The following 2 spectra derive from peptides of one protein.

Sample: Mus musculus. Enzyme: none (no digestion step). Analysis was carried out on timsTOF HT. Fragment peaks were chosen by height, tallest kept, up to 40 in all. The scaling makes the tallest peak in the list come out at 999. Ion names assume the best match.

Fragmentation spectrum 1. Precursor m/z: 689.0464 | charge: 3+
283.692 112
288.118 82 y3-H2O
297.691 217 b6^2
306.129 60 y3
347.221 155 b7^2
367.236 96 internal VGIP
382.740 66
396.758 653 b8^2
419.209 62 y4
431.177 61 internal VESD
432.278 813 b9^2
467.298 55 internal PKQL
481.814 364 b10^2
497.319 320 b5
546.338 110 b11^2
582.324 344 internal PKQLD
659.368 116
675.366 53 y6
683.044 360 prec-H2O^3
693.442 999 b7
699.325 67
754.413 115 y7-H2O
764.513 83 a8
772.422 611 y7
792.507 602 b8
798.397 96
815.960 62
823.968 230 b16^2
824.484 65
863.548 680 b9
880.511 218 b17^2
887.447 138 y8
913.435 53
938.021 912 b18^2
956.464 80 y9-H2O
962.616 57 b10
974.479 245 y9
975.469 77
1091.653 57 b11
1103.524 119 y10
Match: ARVGIPVVAVESDPKQLDTA (99%)

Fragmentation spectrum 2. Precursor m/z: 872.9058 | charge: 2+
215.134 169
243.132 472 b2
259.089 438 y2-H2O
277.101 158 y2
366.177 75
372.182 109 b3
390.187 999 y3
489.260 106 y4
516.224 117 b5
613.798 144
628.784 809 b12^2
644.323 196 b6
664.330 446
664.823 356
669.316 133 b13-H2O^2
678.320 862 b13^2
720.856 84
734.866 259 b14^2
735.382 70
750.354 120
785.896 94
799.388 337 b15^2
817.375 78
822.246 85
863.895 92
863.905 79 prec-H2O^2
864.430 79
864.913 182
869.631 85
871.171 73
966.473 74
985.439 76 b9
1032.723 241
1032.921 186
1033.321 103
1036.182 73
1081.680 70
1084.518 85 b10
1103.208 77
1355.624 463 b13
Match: IEEGSKPEDVDGVLEE (99%)

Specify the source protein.
Peroxisomal bifunctional enzyme (Ehhadh, Q9DBM2).

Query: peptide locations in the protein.
ARVGIPVVAVESDPKQLDTA (315-334), IEEGSKPEDVDGVLEE (491-506).

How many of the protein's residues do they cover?
Coverage by residue: 36 of 718 (5%).